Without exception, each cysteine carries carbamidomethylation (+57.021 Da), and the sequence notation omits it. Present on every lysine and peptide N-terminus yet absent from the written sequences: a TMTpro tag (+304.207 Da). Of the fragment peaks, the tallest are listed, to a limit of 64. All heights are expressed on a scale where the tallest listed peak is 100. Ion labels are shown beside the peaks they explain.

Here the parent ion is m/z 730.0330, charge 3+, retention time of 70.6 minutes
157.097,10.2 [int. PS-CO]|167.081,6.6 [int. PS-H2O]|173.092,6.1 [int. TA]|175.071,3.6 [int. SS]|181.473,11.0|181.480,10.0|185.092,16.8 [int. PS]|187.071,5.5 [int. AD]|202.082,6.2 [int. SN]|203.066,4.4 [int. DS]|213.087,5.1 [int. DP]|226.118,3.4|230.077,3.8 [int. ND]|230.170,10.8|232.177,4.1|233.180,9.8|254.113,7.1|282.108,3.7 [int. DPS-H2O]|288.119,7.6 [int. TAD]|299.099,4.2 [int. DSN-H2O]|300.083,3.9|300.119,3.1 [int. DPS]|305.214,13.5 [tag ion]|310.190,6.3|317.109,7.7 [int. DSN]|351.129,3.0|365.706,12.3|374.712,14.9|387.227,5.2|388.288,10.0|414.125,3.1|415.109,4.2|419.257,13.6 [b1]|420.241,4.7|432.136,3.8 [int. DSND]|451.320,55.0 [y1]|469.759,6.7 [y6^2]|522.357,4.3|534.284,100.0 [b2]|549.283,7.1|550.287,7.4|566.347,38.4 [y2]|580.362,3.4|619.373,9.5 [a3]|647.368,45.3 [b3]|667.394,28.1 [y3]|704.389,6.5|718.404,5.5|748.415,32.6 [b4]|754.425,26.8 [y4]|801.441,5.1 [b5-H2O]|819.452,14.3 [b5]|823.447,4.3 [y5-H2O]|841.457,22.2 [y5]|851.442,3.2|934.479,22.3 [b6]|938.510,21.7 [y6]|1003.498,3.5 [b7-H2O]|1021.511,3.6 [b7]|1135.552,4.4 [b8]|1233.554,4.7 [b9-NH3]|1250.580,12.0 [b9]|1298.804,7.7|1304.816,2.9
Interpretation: NDITADSNDPSSTDK
Match confidence: almost certain, 99%
Formula: C77[13C]14H148N20[15N]4O37 | Theoretical neutral mass: 2187.0788 Da | Species: Mus musculus

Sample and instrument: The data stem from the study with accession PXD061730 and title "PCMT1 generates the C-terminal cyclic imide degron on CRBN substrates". Species listed for the study: Homo sapiens and Mus musculus. Sample conditions: run type: fraction series; material: hippocampus; tmt channels: wild type and Crbn knockout mice (4 each); fraction: 4. Digestion of the proteins employed trypsin. Instrument = Orbitrap Eclipse; fragmentation = HCD.